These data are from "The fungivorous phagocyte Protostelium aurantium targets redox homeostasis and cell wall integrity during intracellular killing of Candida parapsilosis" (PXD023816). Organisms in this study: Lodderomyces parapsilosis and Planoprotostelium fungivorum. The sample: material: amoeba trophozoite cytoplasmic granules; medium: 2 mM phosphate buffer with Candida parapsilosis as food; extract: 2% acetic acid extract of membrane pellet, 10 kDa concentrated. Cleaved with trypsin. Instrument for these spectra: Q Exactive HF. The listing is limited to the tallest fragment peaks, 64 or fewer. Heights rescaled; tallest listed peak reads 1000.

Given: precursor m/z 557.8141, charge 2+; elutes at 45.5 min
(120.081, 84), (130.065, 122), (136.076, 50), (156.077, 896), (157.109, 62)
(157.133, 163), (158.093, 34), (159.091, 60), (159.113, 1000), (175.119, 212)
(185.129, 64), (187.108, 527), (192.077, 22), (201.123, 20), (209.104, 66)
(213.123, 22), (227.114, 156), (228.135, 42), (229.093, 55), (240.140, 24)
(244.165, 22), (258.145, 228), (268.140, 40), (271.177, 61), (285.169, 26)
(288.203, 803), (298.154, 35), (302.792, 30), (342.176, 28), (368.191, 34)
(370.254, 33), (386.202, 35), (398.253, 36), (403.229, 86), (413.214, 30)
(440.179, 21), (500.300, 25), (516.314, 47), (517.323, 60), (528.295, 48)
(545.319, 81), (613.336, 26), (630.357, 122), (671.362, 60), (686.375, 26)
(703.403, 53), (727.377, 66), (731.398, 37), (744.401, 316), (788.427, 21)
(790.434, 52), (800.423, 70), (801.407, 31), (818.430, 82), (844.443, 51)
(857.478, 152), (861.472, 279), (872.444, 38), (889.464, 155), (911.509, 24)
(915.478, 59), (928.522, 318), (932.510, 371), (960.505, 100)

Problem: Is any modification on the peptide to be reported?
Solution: None to report.

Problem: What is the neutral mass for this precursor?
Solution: M = (m/z − 1.00728) × 2 = 1113.614 Da.

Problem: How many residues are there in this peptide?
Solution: It has 10 residues.

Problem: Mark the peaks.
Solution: 157.11 y1-H2O, 157.13 AL-CO internal, 158.09 y1-NH3, 159.11 a2, 175.12 y1, 185.13 AL internal, 187.11 b2, 228.14 LN internal, 229.09 NN internal, 258.15 b3, 271.18 y2-NH3, 288.20 y2, 342.18 LNN internal, 386.20 y3-NH3, 403.23 y3, 413.21 ALNN internal, 516.31 y4, 613.34 y5-NH3, 630.36 y5, 727.38 y6-NH3, 744.40 y6, 857.48 y7, 928.52 y8

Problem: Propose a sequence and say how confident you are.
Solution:
- SVALNNIDLR [very high]

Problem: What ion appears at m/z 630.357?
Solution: m/z 630.357: y5, the last 5 residues (NIDLR), charge 1+.

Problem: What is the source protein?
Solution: Glucose/sorbosone dehydrogenase domain-containing protein (PROFUN_12337, A0A2P6N9E8, Planoprotostelium fungivorum), residues 413 to 422.

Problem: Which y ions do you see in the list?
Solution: y1, y2, y3, y4, y5, y6, y7 and y8.

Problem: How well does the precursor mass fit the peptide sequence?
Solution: Error -0.5 ppm vs. calculated m/z 557.8144.